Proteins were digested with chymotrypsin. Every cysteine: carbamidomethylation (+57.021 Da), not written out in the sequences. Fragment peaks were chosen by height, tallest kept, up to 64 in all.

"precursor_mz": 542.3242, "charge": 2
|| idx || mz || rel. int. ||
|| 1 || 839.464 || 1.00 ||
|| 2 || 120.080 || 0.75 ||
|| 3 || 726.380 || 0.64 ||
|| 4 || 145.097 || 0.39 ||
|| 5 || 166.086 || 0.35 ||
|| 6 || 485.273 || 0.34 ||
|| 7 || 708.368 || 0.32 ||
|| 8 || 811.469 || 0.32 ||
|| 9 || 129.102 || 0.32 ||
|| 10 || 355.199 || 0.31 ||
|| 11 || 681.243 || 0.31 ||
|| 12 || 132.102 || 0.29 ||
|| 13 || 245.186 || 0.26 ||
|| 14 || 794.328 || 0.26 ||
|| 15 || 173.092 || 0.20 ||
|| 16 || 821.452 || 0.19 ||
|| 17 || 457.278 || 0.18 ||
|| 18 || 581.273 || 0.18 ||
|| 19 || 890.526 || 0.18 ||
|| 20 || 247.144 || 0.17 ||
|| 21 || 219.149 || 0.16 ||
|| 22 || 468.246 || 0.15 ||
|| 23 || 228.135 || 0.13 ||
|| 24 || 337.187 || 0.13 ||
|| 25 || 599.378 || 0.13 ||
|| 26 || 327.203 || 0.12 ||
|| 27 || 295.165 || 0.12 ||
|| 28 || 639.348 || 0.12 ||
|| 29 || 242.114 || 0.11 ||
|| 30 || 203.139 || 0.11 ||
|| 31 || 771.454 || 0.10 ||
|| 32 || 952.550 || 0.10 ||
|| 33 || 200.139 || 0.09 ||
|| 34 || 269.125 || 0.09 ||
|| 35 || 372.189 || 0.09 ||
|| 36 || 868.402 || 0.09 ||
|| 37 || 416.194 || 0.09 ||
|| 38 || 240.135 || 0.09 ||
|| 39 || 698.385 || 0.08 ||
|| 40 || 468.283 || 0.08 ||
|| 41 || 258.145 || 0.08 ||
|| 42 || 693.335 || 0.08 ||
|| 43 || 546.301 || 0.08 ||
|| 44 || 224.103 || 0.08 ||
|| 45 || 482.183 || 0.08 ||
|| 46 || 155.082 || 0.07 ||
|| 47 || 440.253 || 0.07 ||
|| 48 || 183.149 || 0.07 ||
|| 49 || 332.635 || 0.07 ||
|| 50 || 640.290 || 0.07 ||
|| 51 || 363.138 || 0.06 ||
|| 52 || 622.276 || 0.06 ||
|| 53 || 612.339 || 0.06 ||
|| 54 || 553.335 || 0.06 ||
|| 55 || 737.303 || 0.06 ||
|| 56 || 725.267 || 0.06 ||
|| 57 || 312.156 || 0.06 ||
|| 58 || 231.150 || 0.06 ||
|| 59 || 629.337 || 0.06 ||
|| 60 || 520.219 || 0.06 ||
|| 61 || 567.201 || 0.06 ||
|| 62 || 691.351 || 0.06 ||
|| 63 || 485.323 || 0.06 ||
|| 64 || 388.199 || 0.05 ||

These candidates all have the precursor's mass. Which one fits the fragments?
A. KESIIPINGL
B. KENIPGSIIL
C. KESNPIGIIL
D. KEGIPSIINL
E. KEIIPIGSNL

Answer: B
How many b and y ions does each candidate match? 3 for A, 10 for B, 6 for C, 4 for D and 3 for E.

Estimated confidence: 0.99
Peak annotations: 132.102 (y1); 224.103 (internal PGS-H2O); 240.135 (b2-H2O); 242.114 (internal PGS); 245.186 (y2); 258.145 (b2); 355.199 (internal IPGS); 372.189 (b3); 457.278 (a4); 468.246 (b4-NH3); 468.283 (internal PGSII); 485.273 (b4); 599.378 (y6); 639.348 (b6); 698.385 (a7); 708.368 (b7-H2O); 726.380 (b7); 811.469 (a8); 821.452 (b8-H2O); 839.464 (b8); 952.550 (b9)